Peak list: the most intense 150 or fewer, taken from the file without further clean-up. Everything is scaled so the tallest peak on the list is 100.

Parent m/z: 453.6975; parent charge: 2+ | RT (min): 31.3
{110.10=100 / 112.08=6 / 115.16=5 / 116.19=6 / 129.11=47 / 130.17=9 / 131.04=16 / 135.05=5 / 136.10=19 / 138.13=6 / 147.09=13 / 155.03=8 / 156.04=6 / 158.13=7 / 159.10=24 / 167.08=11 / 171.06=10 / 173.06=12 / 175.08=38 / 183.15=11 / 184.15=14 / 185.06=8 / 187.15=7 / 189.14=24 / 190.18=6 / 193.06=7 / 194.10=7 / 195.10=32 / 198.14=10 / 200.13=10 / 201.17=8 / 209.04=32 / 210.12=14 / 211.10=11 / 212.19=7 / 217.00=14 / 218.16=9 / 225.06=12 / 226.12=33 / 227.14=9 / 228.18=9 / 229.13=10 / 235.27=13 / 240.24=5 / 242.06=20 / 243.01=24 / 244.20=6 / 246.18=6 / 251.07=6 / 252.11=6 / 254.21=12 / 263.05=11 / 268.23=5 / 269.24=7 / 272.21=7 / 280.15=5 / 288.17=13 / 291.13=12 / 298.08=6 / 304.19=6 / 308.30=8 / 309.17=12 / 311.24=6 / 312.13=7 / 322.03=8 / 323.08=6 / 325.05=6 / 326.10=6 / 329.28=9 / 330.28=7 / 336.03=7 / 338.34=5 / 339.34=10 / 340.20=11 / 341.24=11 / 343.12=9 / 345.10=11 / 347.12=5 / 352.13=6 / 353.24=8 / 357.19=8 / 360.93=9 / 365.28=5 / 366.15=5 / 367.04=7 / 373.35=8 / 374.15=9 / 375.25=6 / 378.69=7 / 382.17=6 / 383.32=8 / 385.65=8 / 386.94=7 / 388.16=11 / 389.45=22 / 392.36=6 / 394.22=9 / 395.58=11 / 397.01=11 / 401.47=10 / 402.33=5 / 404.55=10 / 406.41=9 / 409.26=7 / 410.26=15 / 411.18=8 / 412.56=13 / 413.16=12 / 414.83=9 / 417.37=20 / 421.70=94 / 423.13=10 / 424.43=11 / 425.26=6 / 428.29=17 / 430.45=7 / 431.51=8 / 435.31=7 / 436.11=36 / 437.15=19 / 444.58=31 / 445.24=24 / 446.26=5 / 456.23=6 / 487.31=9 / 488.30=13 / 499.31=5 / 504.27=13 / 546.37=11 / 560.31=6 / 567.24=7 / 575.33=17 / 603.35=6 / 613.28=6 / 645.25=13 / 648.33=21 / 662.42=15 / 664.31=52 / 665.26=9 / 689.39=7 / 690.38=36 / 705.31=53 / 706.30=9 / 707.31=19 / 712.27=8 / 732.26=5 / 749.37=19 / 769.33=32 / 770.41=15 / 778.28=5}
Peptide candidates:
#1 HGNFM(ox)ER - 95%
Calculated mass: 905.3814 Da; Matched intensity: 11%; From protein: DUF4376 domain-containing protein (SPN3US_0161, G5DEQ4); Taxon: Salmonella phage; Precursor neutral mass: 905.380 Da
Fragment ions:
175.08,y1
769.33,y6
195.10,b2
444.58,p-H2O++
770.41,y6 isotope
291.13,b3-H2O
309.17,b3
167.08,a2
712.27,y5
158.13,y1-NH3
456.23,b4
304.19,y2
603.35,b5
732.26,b6

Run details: The origin of the sample is Salmonella phage SPN3US. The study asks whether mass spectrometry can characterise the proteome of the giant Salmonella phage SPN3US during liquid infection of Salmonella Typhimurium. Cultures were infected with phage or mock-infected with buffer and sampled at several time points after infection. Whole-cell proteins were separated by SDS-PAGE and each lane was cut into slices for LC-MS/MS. Protease: trypsin. Instrument of acquisition: Orbitrap Fusion Lumos. Expect fragment mass errors of up to 0.5 m/z.